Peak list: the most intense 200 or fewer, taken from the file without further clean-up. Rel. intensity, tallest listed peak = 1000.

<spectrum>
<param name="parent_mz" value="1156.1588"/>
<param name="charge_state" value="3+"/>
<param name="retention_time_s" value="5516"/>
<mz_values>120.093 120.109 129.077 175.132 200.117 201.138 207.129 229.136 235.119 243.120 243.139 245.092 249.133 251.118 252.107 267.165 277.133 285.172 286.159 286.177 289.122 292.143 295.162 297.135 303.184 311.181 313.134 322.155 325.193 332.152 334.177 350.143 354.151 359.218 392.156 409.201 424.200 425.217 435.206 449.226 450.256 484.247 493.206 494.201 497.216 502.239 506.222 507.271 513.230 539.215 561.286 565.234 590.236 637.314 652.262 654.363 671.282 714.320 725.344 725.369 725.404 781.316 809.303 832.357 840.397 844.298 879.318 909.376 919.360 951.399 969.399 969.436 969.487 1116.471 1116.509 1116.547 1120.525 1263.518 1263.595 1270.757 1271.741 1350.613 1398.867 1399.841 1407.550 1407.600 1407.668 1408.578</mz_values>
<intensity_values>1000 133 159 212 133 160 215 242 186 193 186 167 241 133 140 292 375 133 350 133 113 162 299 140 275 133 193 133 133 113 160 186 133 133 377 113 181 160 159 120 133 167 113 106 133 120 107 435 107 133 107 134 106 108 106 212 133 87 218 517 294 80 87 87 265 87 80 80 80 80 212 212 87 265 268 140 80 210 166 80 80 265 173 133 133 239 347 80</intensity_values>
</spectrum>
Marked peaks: 725.369 is y7 | 507.271 is y5 | 286.159 is y3-NH3 | 303.184 is y3 | 1116.509 is y10 | 840.397 is y8 | 1350.613 is y12 | 229.136 is y2-NH3 | 1407.600 is y13 | 969.436 is y9 | 484.247 is b5 | 1263.595 is y11 | 450.256 is y4 | 539.215 is internal DFFE | 637.314 is y6-NH3 | 1408.578 is b14 | 951.399 is y9-H2O
Candidate peptides: {"GLNQAGTSQSDFSDFFEDLGSFFEDAFGFGAR": "fairly high, 90%"}
Calculated mass: 3465.5062 Da | Cleavages seen: 12 of 31 | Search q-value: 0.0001 | Protein: Chaperone protein DnaJ (dnaJ, Q9ZJQ2) | Protein positions: 72-103 | Observed mass: 3465.455 Da

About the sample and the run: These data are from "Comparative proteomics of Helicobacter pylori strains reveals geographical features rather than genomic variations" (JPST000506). Experimental condition: organism: Helicobacter pylori. The protein sample was treated with trypsin for digestion.